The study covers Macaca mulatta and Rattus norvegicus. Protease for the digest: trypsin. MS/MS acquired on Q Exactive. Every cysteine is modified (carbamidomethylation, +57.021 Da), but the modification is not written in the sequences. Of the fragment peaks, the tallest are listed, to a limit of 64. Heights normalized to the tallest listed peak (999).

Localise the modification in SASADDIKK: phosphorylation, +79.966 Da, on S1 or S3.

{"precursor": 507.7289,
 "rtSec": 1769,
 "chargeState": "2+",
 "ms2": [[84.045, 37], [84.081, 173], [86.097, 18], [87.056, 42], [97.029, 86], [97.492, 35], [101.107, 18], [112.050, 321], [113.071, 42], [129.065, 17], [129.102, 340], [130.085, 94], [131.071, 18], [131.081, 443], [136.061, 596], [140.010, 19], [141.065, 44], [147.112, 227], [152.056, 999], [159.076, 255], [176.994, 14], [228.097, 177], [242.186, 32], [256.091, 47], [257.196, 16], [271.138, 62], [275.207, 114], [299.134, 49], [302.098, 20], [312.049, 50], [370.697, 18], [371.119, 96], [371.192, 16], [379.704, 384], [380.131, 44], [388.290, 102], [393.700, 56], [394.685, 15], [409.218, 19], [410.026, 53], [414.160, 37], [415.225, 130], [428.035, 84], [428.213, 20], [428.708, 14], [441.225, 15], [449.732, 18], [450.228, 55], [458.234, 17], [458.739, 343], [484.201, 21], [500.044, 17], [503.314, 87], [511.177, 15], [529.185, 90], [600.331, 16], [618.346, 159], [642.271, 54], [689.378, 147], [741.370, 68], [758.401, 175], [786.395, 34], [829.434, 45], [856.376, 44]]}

Localization to S3 is in line with b2 at 159.076 and y7 at 856.376; localization to S1 is not. The modification lies on S3, hence SAS(ph)ADDIKK.

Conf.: near certain, 99%
Matched peaks: 147.11 [y1] | 275.21 [y2] | 388.29 [y3] | 503.31 [y4] | 618.35 [y5] | 689.38 [y6] | 856.38 [y7] | 159.08 [b2] | 129.10 [y1-H2O] | 130.09 [y1-NH3] | 257.20 [y2-H2O] | 600.33 [y5-H2O] | 758.40 [y7-H3PO4] | 379.70 [y7-H3PO4 2+] | 829.43 [y8-H3PO4] | 415.23 [y8-H3PO4 2+] | 141.07 [b2-H2O] | 228.10 [b3-H3PO4] | 299.13 [b4-H3PO4] | 414.16 [b5-H3PO4] | 529.19 [b6-H3PO4] | 642.27 [b7-H3PO4] | 131.08 [a2] | 458.74 [precursor-H3PO4 2+] | 242.19 [internal IK] | 302.10 [internal ADD] | 84.08 [imm. K-NH3] | 86.10 [imm. L/I] | 101.11 [imm. K]